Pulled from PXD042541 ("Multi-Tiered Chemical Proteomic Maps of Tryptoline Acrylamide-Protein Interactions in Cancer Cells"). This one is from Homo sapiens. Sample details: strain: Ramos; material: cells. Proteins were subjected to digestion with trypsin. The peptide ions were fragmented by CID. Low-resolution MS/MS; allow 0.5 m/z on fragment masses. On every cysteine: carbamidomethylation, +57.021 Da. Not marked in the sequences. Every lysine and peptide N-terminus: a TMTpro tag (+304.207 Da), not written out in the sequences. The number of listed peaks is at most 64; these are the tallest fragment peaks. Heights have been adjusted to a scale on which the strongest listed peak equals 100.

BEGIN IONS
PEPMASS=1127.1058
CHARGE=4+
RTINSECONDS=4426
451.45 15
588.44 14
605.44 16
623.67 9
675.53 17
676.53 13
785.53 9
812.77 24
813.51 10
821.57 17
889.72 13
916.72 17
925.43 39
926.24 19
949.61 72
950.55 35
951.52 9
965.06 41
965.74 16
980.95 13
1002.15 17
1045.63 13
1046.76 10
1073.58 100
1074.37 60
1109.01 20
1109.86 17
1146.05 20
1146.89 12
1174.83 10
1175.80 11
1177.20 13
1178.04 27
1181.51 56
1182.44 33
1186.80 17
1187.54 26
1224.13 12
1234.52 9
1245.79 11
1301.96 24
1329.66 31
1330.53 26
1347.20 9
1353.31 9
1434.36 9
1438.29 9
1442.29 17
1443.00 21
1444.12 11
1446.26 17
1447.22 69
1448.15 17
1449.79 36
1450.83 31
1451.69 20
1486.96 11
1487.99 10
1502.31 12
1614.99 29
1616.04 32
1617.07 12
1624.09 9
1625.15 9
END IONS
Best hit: GQDSEQPQAQLQPEAQLHAPAQPQPQLQLQLQSHK (0.99)
Mods: only the fixed ones
Molecular formula: C183[13C]14H316N54[15N]4O62
Calculated mass: 4504.3708 Da
Explained intensity: 45%
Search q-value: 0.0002
From protein: Bromodomain adjacent to zinc finger domain protein 2A (BAZ2A, Q9UIF9)
Protein positions: 1211-1245
Species: Homo sapiens
Neutral mass: 4504.394 Da
Order taken from the database: G1-D3, S4-E5, P7-A9, Q10-Q12, P13-L17, P20-Q22, P23-Q24, P25-Q30, L31-Q32
Interpreted peaks: 451.45: y(1) | 588.44: y(2) | 605.44: b(3) | 675.53: y(3) | 785.53: y(4)-H2O or y(18)+++ | 812.77: y(11)++ | 821.57: b(5) | 916.72: y(5) | 925.43: y(13)++ | 949.61: b(6) | 950.55: b(6) M+1 | 1073.58: y(16)++ | 1109.01: y(17)++ | 1146.05: b(18)++ | 1177.20: y(18)++ | 1181.51: b(19)++ | 1245.79: b(9) | 1329.66: b(22)++ | 1446.26: y(23)++ | 1614.99: b(12) | 1616.04: b(12) M+1 | 1624.09: y(11) | 1625.15: y(11) M+1